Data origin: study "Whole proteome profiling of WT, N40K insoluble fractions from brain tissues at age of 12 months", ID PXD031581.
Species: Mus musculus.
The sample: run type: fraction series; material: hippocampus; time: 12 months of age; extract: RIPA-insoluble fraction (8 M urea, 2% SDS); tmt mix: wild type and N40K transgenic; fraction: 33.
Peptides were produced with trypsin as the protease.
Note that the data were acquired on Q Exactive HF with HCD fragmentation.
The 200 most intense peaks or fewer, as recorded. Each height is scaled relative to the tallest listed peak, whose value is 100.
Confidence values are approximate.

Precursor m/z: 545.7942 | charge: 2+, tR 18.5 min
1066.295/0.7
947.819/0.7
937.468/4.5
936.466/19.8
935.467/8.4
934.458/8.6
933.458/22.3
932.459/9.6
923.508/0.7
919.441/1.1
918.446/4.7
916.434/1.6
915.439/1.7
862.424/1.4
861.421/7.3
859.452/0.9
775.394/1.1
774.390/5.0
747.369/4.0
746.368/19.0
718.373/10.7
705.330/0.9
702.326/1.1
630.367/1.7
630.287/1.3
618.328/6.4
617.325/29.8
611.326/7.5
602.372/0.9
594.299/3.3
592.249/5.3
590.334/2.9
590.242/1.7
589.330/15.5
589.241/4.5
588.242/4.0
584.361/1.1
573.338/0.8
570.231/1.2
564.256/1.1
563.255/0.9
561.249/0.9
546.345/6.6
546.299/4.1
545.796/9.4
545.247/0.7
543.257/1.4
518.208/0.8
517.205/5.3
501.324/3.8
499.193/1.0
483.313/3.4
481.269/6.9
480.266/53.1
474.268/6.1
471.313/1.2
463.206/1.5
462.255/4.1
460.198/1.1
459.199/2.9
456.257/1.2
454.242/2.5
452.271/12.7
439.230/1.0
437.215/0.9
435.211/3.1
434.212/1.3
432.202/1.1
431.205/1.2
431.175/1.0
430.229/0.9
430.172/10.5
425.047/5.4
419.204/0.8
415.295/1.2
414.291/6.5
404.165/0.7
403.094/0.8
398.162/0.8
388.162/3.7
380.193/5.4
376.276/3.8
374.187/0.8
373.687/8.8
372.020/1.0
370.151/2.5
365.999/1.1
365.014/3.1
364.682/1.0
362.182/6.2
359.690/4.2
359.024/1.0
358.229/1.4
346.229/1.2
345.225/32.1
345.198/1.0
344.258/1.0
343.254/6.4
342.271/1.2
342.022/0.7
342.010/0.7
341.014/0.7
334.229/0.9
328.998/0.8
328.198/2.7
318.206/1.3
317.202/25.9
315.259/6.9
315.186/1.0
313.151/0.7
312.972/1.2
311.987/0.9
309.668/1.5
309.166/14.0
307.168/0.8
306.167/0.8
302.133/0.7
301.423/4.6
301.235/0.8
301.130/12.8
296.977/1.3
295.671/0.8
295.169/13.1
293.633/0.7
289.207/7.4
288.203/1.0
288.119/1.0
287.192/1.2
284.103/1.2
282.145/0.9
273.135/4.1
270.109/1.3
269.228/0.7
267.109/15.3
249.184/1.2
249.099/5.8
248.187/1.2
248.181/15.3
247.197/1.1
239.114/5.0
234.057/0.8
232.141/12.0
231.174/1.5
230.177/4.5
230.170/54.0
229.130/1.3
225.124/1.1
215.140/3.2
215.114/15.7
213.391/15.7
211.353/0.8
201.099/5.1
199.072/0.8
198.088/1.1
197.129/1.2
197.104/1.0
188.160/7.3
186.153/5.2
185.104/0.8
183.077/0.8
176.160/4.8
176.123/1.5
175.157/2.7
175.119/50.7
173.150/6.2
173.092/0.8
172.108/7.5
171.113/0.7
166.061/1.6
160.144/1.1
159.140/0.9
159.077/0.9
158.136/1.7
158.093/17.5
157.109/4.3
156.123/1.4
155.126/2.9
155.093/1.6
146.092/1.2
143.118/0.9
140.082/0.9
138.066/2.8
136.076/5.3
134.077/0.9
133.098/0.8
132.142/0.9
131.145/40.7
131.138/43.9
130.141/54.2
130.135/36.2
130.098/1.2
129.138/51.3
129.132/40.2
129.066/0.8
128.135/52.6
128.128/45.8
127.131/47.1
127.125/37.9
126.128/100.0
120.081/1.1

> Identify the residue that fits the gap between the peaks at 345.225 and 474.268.
Peak-to-peak difference 129.043; matches glutamate (E), residue mass 129.043.

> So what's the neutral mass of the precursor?
1089.574 Da; that is (m/z − 1.00728) times 2.

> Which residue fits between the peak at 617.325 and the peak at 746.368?
The distance between the peaks is 129.043, which fits the residue mass of glutamate (E), 129.043.

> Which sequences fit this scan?
(+229.16)-SYHEIGR [99%]

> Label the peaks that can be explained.
reporter ion = 126.128, reporter ion = 127.125, reporter ion = 127.131, reporter ion = 128.128, reporter ion = 128.135, reporter ion = 129.132, reporter ion = 129.138, reporter ion = 130.135, reporter ion = 130.141, reporter ion = 131.138, reporter ion = 131.145, reporter ion 13C = 132.142, imm(Y) = 136.076, internal-IG-CO = 143.118, y1-H2O+ = 157.109, y1-NH3+ = 158.093, internal-IG = 171.113, y1+ = 175.119, y1+ 13C = 176.123, y2-NH3+ = 215.114, tag ion = 230.170, tag ion 13C = 231.174, y2+ = 232.141, internal-HE-CO = 239.114, internal-HE-H2O = 249.099, internal-HE = 267.109, internal-YH-CO = 273.135, a1+ = 289.207, internal-YH = 301.130, internal-YH 13C = 302.133, y5++ = 306.167, b1+ = 317.202, b1+ 13C = 318.206, y3-NH3+ = 328.198, y3+ = 345.225, y3+ 13C = 346.229, internal-HEI-H2O = 362.182, b4-H2O++ = 364.682, b4++ = 373.687, b4++ 13C = 374.187, internal-HEI = 380.193, internal-YHE = 430.172, b5++ = 430.229, internal-YHE 13C = 431.175, internal-HEIG = 437.215, a2+ = 452.271, y4-H2O+ = 456.257, b2-H2O+ = 462.255, y4+ = 474.268, b2+ = 480.266, b2+ 13C = 481.269, internal-YHEI = 543.257, prec++ = 545.796, prec++ 13C = 546.299, a3+ = 589.330, a3+ 13C = 590.334, y5-NH3+ = 594.299, y5+ = 611.326, b3+ = 617.325, b3+ 13C = 618.328, a4+ = 718.373, b4+ = 746.368, b4+ 13C = 747.369, y6+ = 774.390, y6+ 13C = 775.394, b5+ = 859.452

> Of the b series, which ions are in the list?
b1, b2, b3, b4 and b5.

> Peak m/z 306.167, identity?
Peak m/z 306.167 -> y5++: the last 5 residues (HEIGR), charge 2+.

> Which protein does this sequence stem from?
Electrogenic sodium bicarbonate cotransporter 1 (Slc4a4, O88343), residues 336 to 342.

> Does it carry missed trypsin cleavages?
None present.